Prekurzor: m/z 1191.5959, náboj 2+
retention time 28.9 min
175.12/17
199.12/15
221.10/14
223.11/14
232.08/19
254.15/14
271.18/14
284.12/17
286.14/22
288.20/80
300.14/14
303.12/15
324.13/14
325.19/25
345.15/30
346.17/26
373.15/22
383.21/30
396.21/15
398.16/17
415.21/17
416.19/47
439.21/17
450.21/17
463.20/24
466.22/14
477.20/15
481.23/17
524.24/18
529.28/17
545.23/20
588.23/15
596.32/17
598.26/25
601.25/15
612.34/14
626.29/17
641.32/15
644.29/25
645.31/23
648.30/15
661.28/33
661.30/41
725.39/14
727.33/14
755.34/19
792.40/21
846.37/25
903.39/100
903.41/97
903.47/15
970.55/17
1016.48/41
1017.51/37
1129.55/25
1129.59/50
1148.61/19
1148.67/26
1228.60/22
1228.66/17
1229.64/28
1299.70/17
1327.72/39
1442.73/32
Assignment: AIC(+57.02)AIENPADVVIIGGQPTC(+57.02)QR, secure
Modified residues: carbamidomethylation on C3 and carbamidomethylation on C20; Molecular formula: C100H168N30O33S2; Calculated monoisotopic mass: 2381.1832 Da; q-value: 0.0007
Peak assignments: y1 = 175.12, PAD internal = 284.12, ADV internal = 286.14, b3 = 345.15, NPAD internal = 398.16, b4 = 416.19, y3 = 463.20, b5 = 529.28, y5-NH3 = 644.29, y5 = 661.30, b7-NH3 = 755.34, y8 = 903.41, y9 = 1016.48, y10 = 1129.59, y11 = 1228.66, y12 = 1327.72, y13 = 1442.73

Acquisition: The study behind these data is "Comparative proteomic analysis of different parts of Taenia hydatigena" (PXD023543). The specimen is from Taenia hydatigena. Proteins were digested with trypsin. Tandem mass spectra were obtained on TripleTOF 5600.